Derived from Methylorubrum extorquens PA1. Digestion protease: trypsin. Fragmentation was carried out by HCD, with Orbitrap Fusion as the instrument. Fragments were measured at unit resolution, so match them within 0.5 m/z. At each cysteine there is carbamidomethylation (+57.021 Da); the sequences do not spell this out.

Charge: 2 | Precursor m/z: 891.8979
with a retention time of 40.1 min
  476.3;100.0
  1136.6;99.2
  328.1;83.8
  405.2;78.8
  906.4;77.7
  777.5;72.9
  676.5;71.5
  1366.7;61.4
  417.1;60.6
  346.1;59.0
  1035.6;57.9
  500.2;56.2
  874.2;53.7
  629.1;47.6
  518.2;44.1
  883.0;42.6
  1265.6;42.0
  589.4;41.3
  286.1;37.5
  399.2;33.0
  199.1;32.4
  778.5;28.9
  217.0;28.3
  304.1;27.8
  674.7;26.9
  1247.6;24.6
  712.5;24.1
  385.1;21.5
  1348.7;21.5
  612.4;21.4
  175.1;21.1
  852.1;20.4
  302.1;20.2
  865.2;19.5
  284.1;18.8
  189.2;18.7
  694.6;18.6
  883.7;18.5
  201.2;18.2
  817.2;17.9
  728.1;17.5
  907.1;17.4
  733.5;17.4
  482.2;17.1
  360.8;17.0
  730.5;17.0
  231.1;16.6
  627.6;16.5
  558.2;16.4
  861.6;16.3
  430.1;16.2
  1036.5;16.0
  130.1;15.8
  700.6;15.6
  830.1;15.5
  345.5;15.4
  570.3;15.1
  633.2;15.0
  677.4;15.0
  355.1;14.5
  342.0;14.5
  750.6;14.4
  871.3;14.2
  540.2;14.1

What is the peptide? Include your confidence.
* DTEATETEETSLATER, 99%

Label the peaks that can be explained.
175.1: y1 | 189.2: a2 | 199.1: b2-H2O | 217.0: b2 | 304.1: y2 | 328.1: b3-H2O | 346.1: b3 | 399.2: b4-H2O | 405.2: y3 | 417.1: b4 | 476.3: y4 | 500.2: b5-H2O | 518.2: b5 | 589.4: y5 | 629.1: b6-H2O | 676.5: y6 | 677.4: y6 13C | 777.5: y7 | 778.5: y7 13C | 883.0: prec-H2O 2+ | 883.7: prec-NH3 2+ | 906.4: y8 | 1035.6: y9 | 1036.5: y9 13C | 1136.6: y10 | 1247.6: y11-H2O | 1265.6: y11 | 1348.7: y12-H2O | 1366.7: y12

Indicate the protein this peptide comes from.
Polyphosphate kinase (ppk, A0A1S1P539), residues 12 to 27.

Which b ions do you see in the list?
b2, b3, b4 and b5.

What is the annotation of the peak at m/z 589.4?
Identity of m/z 589.4: y5 - the last 5 residues (LATER), charge 1+.

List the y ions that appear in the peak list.
y1, y2, y3, y4, y5, y6, y7, y8, y9, y10, y11 and y12.